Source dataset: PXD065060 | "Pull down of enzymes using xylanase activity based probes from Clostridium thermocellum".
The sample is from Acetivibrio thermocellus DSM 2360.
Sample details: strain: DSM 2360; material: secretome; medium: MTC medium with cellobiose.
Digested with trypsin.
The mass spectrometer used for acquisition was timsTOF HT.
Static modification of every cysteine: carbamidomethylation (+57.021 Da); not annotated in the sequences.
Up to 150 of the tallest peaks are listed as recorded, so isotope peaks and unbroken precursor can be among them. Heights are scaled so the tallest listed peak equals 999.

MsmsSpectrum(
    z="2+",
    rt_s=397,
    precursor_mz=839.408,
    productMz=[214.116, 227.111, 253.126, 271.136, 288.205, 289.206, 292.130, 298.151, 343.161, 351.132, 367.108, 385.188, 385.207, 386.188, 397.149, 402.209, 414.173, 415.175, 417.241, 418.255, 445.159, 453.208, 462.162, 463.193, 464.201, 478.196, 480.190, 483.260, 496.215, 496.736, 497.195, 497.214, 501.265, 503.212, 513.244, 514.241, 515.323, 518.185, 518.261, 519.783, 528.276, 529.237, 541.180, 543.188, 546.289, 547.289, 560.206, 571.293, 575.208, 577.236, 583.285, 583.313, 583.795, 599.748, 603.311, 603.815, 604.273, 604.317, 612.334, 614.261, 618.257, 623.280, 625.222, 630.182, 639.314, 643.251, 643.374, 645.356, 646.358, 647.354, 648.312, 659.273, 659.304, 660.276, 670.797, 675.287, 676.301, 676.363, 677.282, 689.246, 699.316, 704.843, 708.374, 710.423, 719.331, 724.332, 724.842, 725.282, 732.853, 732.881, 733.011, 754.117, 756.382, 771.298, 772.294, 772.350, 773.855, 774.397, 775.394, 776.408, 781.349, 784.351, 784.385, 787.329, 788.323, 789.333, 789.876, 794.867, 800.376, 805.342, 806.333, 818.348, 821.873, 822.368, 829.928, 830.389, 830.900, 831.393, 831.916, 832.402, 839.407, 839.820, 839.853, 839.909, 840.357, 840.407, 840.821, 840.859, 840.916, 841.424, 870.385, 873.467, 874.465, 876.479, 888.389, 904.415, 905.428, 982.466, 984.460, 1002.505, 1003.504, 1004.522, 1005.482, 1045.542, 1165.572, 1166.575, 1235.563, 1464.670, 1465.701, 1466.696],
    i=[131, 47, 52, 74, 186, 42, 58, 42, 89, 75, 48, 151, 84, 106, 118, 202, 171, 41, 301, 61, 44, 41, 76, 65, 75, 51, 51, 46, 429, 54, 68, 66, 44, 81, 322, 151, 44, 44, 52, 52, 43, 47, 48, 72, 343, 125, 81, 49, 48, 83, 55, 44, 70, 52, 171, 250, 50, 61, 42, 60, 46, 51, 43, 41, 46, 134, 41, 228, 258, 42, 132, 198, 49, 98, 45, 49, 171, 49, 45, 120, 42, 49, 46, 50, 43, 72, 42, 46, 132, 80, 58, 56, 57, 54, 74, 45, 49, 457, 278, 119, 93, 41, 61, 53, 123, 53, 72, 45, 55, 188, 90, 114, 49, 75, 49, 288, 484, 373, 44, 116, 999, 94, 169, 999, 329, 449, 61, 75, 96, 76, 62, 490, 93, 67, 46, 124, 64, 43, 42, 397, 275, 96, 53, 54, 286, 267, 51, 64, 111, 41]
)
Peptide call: VNGNQYEVEVEEIR
Confidence in the match: 99%
PTMs: none
Formula: C71H112N20O27
Share of listed intensity explained: 58%
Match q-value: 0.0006
Protein's organism: Acetivibrio thermocellus
Ions assigned:
214.116 b2
253.126 b3-H2O
271.136 b3
288.205 y2
289.206 y2 13C
292.130 QY internal
385.188 b4
414.173 NGNQ internal
415.175 NGNQ internal 13C
417.241 y3
463.193 GNQY internal
496.215 b5-NH3
497.214 b5-NH3 13C
513.244 b5
528.276 y4-H2O
546.289 y4
547.289 y4 13C
583.285 y9 2+
645.356 y5
648.312 a6
659.273 b6-NH3
660.276 b6-NH3 13C
676.301 b6
724.332 y12-NH3 2+
732.853 y12 2+
756.382 y6-H2O
774.397 y6
775.394 y6 13C
781.349 y13-NH3 2+
787.329 b7-H2O
788.323 b7-NH3
789.333 b7-NH3 13C
789.876 y13 2+
805.342 b7
830.389 precursor-H2O 2+
830.900 precursor-NH3 2+
839.407 precursor 2+
839.909 precursor 2+ 13C
840.407 precursor 2+ 13C2
840.916 precursor 2+ 13C3
873.467 y7
874.465 y7 13C
904.415 b8
1002.505 y8
1003.504 y8 13C
1165.572 y9
1166.575 y9 13C
1464.670 y12